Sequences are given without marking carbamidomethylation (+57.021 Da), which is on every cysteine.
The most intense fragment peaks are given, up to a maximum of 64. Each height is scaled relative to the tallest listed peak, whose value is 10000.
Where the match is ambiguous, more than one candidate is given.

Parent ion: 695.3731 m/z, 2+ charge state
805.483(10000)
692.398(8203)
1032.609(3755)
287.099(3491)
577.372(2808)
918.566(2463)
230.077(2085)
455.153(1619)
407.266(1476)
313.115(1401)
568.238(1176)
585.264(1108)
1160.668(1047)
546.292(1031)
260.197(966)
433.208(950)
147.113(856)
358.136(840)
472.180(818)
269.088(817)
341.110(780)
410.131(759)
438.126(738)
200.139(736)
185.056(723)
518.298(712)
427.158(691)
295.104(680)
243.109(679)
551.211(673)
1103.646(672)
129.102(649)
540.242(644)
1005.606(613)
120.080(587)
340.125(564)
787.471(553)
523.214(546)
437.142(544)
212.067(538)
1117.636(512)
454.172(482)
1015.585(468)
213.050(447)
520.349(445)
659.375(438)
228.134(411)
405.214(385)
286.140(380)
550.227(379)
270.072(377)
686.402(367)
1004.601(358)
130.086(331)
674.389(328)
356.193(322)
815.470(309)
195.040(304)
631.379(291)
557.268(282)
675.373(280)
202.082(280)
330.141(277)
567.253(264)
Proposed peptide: DNGANIIN[Deamidated]GLFLK (confidence 99%)
Modified residues: deamidation on N8; Formula: C62H100N16O20; Monoisotopic mass: 1388.7300 Da; Cleavages seen: 11 of 12; Protein match: Geranylgeranyl diphosphate reductase, chloroplastic (KIW84_041657, A0A9D4XD85); Position in protein: 155-167; Species: Pisum sativum; Residues the ladder does not order: D1-N2
Interpreted peaks:
- y1, 147.113
- y2, 260.197
- y3, 407.266
- y4, 520.349
- y5, 577.372
- y6, 692.398
- y7, 805.483
- y8, 918.566
- y9, 1032.609
- y10, 1103.646
- y11, 1160.668
- b2, 230.077
- b3, 287.099
- b4, 358.136
- b5, 472.180
- b6, 585.264
- y1-H2O, 129.102
- y1-NH3, 130.086
- y6-NH3, 675.373
- y9-NH3, 1015.585
- b2-H2O, 212.067
- b2-NH3, 213.050
- b3-H2O, 269.088
- b3-NH3, 270.072
- b4-H2O, 340.125
- b4-NH3, 341.110
- b5-H2O, 454.172
- b5-NH3, 455.153
- b6-H2O, 567.253
- b6-NH3, 568.238
- a2, 202.082
- a4, 330.141
- a6, 557.268
- int NI-CO, 200.139
- int NI, 228.134
- int NGA, 243.109
- int IN[Deamidated]G, 286.140
- int GANI, 356.193
- int N[Deamidated]GLF, 433.208
- immonium F, 120.080

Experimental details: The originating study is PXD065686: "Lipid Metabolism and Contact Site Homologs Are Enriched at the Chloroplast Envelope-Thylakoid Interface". The sample material stems from Lathyrus oleraceus. The study asks how lipids move from the chloroplast envelope to the thylakoid membrane, testing for direct membrane contacts. Pea chloroplast membranes were split into inner envelope and thylakoid fractions and then separated on continuous sucrose gradients. Serial gradient fractions were profiled by proteomics to find proteins enriched in an intermediate-density membrane population. The sample: material: chloroplast membrane fraction; extract: sucrose gradient membrane fraction, in-gel tryptic digest. Peptides were generated by digestion with trypsin. Acquired on Orbitrap Eclipse.